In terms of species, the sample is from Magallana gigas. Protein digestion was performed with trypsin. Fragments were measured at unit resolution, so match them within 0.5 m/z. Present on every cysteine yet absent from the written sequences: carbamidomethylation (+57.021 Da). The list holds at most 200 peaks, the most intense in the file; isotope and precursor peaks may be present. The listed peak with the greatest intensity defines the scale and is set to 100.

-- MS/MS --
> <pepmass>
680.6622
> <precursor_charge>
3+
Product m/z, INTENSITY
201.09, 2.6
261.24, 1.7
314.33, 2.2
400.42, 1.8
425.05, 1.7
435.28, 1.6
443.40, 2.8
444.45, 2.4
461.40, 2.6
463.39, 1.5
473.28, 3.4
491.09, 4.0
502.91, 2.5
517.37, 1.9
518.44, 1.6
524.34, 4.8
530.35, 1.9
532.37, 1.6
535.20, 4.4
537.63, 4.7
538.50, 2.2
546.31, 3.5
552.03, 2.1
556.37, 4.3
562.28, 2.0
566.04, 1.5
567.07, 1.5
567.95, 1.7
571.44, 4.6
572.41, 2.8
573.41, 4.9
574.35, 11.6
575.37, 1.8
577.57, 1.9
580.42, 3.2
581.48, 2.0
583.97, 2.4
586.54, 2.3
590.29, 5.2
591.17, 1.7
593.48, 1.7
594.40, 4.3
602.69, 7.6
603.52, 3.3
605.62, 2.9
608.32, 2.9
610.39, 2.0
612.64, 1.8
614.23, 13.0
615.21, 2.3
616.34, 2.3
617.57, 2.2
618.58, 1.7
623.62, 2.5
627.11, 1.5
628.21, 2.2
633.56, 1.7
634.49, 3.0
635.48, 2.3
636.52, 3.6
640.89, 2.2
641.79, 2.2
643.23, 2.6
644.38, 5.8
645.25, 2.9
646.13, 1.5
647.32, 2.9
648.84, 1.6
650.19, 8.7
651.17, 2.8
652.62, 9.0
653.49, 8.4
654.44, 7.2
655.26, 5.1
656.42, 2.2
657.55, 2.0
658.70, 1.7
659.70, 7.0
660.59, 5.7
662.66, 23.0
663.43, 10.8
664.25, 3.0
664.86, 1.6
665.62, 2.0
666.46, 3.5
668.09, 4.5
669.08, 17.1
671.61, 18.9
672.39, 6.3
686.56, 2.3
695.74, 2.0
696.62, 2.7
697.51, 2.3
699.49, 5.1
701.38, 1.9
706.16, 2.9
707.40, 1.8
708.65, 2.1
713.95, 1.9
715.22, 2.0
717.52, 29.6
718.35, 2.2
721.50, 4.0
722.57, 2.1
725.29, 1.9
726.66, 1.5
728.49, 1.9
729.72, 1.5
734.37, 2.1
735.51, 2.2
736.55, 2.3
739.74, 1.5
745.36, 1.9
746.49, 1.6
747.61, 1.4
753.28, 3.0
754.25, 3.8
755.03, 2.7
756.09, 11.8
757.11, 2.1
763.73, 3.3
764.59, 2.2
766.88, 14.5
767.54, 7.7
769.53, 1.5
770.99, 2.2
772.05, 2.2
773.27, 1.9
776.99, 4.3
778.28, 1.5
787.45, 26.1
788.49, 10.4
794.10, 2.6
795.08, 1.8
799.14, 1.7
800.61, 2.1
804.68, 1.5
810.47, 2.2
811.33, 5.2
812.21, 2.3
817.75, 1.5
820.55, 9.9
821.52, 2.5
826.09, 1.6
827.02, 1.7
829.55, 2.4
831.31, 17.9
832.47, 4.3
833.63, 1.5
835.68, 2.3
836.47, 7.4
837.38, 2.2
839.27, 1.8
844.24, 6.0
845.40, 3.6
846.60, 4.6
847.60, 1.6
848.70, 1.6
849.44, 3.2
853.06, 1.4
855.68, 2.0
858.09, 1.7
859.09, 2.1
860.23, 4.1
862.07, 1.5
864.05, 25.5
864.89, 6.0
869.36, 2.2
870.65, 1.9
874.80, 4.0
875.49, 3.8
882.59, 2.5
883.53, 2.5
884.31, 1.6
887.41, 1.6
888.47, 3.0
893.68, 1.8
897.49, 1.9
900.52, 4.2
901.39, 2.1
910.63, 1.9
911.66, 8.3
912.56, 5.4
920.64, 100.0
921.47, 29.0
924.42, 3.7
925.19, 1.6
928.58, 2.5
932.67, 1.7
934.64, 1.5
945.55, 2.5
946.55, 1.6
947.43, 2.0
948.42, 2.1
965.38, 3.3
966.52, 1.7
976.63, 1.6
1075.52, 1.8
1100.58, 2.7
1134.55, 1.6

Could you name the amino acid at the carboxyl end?
Residue: arginine (R).

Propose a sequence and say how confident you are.
TVLSEIREFEDADCTVR (prob. 0.99)

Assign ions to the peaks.
b2+ at 201.09; y4+ at 535.20; y15+++ at 614.23; y5+ at 650.19; y5+ 13C at 651.17; y12++ at 756.09; y13++ at 820.55; y14++ at 864.05; y15-H2O++ at 911.66; y15++ at 920.64; b8+ at 928.58; y8+ at 965.38; y8+ 13C at 966.52

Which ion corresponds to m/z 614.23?
The m/z 614.23 peak is y15+++, meaning the last 15 residues (LSEIREFEDADCTVR), charge 3+.

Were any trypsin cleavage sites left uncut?
Uncut after R7; total 1.

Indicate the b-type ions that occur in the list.
b2 and b8.